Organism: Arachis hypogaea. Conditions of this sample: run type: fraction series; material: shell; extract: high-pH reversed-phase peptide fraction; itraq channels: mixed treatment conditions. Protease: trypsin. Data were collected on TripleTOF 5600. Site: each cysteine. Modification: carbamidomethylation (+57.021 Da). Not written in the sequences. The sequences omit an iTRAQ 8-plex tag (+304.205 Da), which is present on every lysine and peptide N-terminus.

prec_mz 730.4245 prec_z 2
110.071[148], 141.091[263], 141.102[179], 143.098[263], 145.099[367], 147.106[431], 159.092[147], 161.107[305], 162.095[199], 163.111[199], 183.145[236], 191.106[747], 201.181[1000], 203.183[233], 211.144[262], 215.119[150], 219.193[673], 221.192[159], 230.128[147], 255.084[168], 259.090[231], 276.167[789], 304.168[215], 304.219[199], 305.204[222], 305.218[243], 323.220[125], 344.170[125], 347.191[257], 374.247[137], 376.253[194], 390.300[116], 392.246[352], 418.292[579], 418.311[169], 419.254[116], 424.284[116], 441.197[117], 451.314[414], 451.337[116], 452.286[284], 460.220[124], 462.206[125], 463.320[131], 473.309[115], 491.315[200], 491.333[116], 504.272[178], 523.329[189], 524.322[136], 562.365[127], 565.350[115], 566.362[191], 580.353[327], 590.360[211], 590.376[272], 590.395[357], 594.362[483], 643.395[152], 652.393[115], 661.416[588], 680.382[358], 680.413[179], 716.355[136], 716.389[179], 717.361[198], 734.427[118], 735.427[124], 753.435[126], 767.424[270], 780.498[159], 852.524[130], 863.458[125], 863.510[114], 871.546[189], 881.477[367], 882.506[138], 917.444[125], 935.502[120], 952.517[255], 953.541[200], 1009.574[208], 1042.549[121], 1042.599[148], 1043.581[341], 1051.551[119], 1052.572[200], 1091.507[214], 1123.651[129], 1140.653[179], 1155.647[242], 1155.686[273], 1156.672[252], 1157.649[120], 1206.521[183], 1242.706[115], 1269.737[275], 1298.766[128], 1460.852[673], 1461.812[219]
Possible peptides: {"LFDSIEK": "likely, 80%", "LFDSLEK": "long shot, 5%"}
Neutral mass: 1458.834 Da
Fragment annotation (first sequence): 451.314 y1, 580.353 y2, 1042.549 y6, 418.292 b1, 565.350 b2, 680.382 b3, 767.424 b4, 390.300 a1, 652.393 a3